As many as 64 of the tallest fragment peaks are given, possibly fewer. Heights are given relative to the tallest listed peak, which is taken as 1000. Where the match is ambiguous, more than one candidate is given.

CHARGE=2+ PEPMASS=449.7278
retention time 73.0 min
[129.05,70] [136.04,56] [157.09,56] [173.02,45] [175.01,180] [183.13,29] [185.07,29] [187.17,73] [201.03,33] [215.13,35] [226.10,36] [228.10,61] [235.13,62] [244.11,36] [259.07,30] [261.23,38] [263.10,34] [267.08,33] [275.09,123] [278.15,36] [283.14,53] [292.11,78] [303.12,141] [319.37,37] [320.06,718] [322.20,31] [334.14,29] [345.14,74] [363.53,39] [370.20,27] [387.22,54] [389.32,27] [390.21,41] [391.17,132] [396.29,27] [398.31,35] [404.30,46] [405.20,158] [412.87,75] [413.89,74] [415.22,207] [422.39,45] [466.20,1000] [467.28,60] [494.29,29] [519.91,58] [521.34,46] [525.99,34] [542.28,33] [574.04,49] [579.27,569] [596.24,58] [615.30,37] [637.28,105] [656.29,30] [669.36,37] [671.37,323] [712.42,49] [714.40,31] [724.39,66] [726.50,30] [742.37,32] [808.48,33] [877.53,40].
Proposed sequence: DGFIYQR - 99%
PTMs: none
Molecular formula: C41H59N11O12
Bonds covered: 5 of 6
Measured neutral mass: 897.441 Da
Peak annotations:
466.20: y3
320.06: b3
579.27: y4
415.22: b4-18
175.01: y1
405.20: a4
303.12: y2
292.11: a3
724.39: b6
467.28: y3 iso1
596.24: b5
136.04: imm Y
157.09: y1-18
173.02: b2

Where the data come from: The analysed material came from Leishmania donovani. Experimental condition: strain: HU3; material: promastigote cells; time: mid-logarithmic growth phase; medium: RPMI with 10% fetal bovine serum and hemin. The proteins underwent trypsin digestion. Acquisition was done on LTQ Orbitrap Velos. Fragment m/z values are accurate only to about 0.5.